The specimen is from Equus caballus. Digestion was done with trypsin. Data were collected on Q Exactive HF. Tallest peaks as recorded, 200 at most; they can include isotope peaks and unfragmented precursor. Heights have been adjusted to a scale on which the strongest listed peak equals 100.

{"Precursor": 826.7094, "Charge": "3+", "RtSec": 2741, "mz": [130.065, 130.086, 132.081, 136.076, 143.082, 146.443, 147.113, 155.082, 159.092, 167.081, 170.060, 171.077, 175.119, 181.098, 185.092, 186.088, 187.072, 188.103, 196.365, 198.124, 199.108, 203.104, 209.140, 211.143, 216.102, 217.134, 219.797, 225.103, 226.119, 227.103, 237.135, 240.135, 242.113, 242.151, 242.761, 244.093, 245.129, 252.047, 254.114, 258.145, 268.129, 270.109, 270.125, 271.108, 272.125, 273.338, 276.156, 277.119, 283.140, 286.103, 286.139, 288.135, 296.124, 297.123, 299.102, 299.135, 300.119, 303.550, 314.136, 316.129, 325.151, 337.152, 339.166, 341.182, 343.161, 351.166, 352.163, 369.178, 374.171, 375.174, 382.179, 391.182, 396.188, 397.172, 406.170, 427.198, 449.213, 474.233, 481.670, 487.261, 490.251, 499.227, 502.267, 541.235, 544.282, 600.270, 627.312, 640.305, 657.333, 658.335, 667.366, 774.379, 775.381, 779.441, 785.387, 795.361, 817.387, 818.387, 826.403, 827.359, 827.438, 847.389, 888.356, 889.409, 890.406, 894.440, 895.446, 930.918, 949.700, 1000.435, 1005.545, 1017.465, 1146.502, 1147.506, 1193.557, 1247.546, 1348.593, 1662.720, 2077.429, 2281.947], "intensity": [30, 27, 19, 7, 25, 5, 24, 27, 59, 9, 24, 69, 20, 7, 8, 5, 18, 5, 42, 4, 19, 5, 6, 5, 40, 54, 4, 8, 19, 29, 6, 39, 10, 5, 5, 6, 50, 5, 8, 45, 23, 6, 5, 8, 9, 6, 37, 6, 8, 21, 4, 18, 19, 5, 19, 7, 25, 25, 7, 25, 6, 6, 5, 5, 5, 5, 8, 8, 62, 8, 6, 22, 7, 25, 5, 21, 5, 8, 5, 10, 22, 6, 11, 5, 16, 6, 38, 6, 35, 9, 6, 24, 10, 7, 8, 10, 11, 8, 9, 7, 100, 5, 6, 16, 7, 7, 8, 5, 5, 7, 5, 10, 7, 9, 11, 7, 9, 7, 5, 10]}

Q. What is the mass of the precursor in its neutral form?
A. 2477.106 Da, i.e. (m/z − 1.00728) × 3.

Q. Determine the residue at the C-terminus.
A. Lysine [K].

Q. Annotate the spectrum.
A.
| m/z | ion |
|---|---|
| 374.17 | internal PFE |
| 159.09 | immonium W |
| 258.15 | y(2)-H2O |
| 627.31 | y(5) |
| 276.16 | y(2) |
| 130.09 | y(1)-NH3 |
| 316.13 | b(2) |
| 147.11 | y(1) |
| 774.38 | y(6) |
| 490.25 | y(4) |
| 391.18 | y(3) |
| 427.20 | b(3)-NH3 |
| 296.12 | internal PES-H2O |
| 288.14 | a(2) |
| 889.41 | y(7) |
| 502.27 | internal EKPF |
| 817.39 | b(6) |
| 775.38 | y(6) isotope |
| 795.36 | b(13)++ |
| 1017.47 | y(8) |
| 1147.51 | y(9) isotope |
| 1348.59 | y(11) |
| 375.17 | internal PFE isotope |
| 352.16 | internal HVD |
| 818.39 | b(6) isotope |
| 890.41 | y(7) isotope |
| 1146.50 | y(9) |
| 314.14 | internal PES |
| 1247.55 | y(10) |
| 1000.44 | y(8)-NH3 |
| 600.27 | internal PFEPE |
| 499.23 | internal DFHV |
| 449.21 | b(7)-NH3++ |

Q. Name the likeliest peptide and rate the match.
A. WEKPFEPESTTEQDFHVDEK - very high

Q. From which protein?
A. Serpin family A member 1 (SERPINA1, A0A5F5PRE7), residues 221 to 240 (other genes whose proteins hold it: 9).

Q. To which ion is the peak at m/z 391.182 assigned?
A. mz=391.182; ion=y(3); description=the last 3 residues (DEK), charge 1+

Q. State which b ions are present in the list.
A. b2, b6 and b13.